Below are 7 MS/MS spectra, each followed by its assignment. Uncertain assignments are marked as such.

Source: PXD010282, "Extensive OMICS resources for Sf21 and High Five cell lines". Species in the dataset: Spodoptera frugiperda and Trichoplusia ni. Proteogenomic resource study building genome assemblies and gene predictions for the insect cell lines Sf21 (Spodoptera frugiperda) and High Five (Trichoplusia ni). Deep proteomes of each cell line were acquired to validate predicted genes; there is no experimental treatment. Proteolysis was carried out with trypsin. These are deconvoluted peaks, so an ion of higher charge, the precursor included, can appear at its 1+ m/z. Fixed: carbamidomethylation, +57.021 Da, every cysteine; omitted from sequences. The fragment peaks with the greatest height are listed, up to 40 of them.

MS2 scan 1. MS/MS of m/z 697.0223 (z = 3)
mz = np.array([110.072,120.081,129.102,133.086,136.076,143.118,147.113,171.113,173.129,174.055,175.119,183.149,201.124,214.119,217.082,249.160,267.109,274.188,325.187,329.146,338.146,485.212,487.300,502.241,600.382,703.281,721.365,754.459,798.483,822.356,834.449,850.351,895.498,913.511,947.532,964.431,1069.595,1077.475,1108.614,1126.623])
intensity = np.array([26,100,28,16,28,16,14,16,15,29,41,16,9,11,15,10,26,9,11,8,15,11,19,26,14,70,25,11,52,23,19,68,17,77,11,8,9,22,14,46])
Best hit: HEAFW(diox)FIGGVDTPINVVR (90%)
Modifications: dioxidation on W5 | Chemical formula: C97H141N25O27 | Precursor error: +1.1 ppm | Explained intensity: 74% | Measured neutral mass: 2088.045 Da
What each peak is: 110.072 immonium H | 120.081 immonium F | 143.118 int(IG-CO) | 171.113 int(IG) | 175.119 y1 | 214.119 int(NV) | 217.082 int(DT) | 267.109 b2 | 274.188 y2 | 325.187 int(PIN) | 329.146 int(GGVD) | 338.146 b3 | 485.212 b4 | 487.300 y4 | 600.382 y5 | 703.281 b5 | 798.483 y7 | 822.356 a6 | 850.351 b6 | 895.498 y8-H2O | 913.511 y8 | 1069.595 y10 | 1077.475 b9 | 1108.614 y11-H2O | 1126.623 y11

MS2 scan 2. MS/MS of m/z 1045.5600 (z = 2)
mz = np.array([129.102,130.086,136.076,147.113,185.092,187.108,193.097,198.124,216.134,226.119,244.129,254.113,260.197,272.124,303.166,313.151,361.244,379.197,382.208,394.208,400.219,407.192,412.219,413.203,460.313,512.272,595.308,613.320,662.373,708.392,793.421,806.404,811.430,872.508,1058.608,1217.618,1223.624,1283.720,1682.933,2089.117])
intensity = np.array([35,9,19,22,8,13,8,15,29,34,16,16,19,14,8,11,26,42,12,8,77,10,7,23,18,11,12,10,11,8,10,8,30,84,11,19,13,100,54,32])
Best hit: VSGYPSSKPQSVPLSDVTLK as its M+1 isotope (99%)
Modifications: none | Chemical formula: C93H153N23O31 | Explained intensity: 87% | Measured neutral mass: 2089.105 Da (M+1 peak)
What each peak is: 129.102 y1-H2O | 130.086 y1-NH3 | 136.076 immonium Y | 147.113 y1 | 185.092 int(PS) | 187.108 b2 | 216.134 a3 | 226.119 b3-H2O | 244.129 b3 | 254.113 int(PSS-H2O) | 260.197 y2 | 272.124 int(PSS) | 303.166 int(SSK) | 313.151 int(PQS) | 361.244 y3 | 379.197 a4 | 400.219 int(PSSK) | 407.192 b4 | 412.219 int(PQSV) | 413.203 int(PLSD) | 460.313 y4 | 512.272 int(PLSDV) | 613.320 int(PLSDVT) | 662.373 y6 | 806.404 b8 | 872.508 y8 | 1058.608 y10 | 1217.618 b12 | 1283.720 y12 | 1682.933 y16 | 2089.117 parent

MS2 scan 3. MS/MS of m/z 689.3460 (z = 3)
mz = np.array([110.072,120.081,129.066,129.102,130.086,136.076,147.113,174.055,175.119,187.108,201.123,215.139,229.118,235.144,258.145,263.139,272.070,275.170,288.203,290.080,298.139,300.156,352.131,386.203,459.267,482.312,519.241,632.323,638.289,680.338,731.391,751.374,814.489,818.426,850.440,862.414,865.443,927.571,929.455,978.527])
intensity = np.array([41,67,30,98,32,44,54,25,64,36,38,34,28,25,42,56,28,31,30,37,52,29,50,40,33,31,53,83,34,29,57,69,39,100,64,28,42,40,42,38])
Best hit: KQNAW(kyn)VEM(ox)LQSVLDEQK (30%)
Measured neutral mass: 2065.016 Da
What each peak is: 120.081 b2-H2O^2 | 129.102 y1-H2O | 130.086 y1-NH3 | 147.113 y1 | 258.145 y2-NH3 | 275.170 y2 | 386.203 y3-H2O | 519.241 y4 | 632.323 b5 | 731.391 b6 | 818.426 y7 | 929.455 y8-NH3

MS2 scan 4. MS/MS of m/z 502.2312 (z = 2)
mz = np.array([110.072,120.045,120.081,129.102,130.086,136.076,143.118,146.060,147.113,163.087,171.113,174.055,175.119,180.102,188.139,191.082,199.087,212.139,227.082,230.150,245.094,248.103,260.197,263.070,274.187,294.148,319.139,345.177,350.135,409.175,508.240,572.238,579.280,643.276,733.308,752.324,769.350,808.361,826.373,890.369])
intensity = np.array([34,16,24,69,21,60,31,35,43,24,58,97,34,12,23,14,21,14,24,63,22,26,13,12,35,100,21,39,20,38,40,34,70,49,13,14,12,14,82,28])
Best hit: IGW(kyn)AYDM(ox)K (90%)
Modifications: oxidation to kynurenine on W3 and oxidation on M7 | Chemical formula: C45H66N10O14S | Precursor error: -0.2 ppm | Explained intensity: 63% | Measured neutral mass: 1002.448 Da
What each peak is: 129.102 y1-H2O | 130.086 y1-NH3 | 136.076 immonium Y | 143.118 a2 | 147.113 y1 | 171.113 b2 | 230.150 y2-CH4SO | 294.148 y2 | 319.139 int(GW(kyn)A) | 345.177 y3-CH4SO | 350.135 int(AYD) | 409.175 y3 | 508.240 y4-CH4SO | 572.238 y4 | 579.280 y5-CH4SO | 643.276 y5 | 769.350 y6-CH4SO | 826.373 y7-CH4SO | 890.369 y7

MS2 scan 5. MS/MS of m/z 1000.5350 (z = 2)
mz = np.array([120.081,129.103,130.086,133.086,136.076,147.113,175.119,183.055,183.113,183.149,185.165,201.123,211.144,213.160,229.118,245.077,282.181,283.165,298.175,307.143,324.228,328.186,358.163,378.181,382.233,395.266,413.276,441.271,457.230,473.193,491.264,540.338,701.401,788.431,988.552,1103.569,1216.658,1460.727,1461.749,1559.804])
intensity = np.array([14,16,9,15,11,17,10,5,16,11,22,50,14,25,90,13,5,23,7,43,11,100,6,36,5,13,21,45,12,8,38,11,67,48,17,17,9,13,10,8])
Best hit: N(deam)LVLVDELDSLSPILACK (98%)
Modifications: deamidation on N1 | Chemical formula: C88H150N20O30S | Precursor error: +0.4 ppm | Explained intensity: 87% | Measured neutral mass: 1999.055 Da
What each peak is: 129.103 y1-H2O | 130.086 y1-NH3 | 147.113 y1 | 183.149 int(PI-CO) | 185.165 int(LV-CO) | 201.123 a2 | 211.144 int(PI) | 213.160 int(LV) | 229.118 b2 | 245.077 int(DE) | 298.175 int(LSP) | 307.143 y2 | 324.228 int(PIL) | 328.186 b3 | 358.163 int(DEL) | 378.181 y3 | 395.266 int(PILA) | 413.276 a4 | 441.271 b4 | 457.230 int(LVDE) | 491.264 y4 | 540.338 b5 | 701.401 y6 | 788.431 y7 | 988.552 y9 | 1103.569 y10 | 1216.658 y11 | 1460.727 y13 | 1559.804 y14

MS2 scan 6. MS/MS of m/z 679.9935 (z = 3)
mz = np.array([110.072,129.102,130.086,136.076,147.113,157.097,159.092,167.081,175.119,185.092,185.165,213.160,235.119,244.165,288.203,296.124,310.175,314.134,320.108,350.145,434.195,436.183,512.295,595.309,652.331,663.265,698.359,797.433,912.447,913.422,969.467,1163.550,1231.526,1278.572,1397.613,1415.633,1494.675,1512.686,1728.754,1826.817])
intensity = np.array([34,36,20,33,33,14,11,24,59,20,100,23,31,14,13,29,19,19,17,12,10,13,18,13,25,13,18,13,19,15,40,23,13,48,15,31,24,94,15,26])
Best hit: VLPSEPHN(deam)GHGPYGPSTYK (98%)
Modifications: deamidation on N8 | Chemical formula: C92H132N24O29 | Precursor error: -0.3 ppm | Explained intensity: 76% | Measured neutral mass: 2036.959 Da
What each peak is: 110.072 immonium H | 129.102 y1-H2O | 130.086 y1-NH3 | 136.076 immonium Y | 147.113 y1 | 157.097 int(PS-CO) | 167.081 int(PS-H2O) | 185.092 int(PS) | 185.165 a2 | 213.160 b2 | 235.119 int(PH) | 296.124 int(PSE-H2O) | 310.175 y2 | 314.134 int(PSE) | 350.145 int(PHN(deam)) | 595.309 y5 | 652.331 y6 | 912.447 y8 | 969.467 y9 | 1163.550 y11 | 1278.572 y12 | 1397.613 y13-H2O | 1415.633 y13 | 1494.675 y14-H2O | 1512.686 y14 | 1728.754 y16

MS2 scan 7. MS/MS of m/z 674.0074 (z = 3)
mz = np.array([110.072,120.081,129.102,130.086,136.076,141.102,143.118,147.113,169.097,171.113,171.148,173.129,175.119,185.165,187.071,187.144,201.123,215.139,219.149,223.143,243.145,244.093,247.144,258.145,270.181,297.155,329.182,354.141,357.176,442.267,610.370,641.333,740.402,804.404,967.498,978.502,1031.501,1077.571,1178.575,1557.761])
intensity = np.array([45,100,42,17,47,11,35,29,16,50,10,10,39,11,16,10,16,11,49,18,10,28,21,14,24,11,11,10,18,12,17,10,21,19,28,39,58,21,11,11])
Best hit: IGEGIGGGVTFPAM(ox)HTMLSK as its M+1 isotope (45%) / IGEGIGGGVTFPAMHTM(ox)LSK as its M+1 isotope (45%)
The fragments leave the site open.
Measured neutral mass: 2019.000 Da (M+1 peak)
What each peak is, taking the likeliest candidate: 110.072 immonium H | 120.081 immonium F | 129.102 y1-H2O | 130.086 y1-NH3 | 141.102 int(PA-CO) | 143.118 a2 | 147.113 y1 | 169.097 int(PA) | 171.113 b2 | 173.129 int(VT-CO) | 187.071 int(GE) | 201.123 int(VT) | 244.093 int(GEG) | 258.145 int(GVT) | 329.182 a4 | 357.176 b4 | 641.333 b8 | 740.402 b9 | 967.498 y9-CH4SO | 1031.501 y9 | 1178.575 y10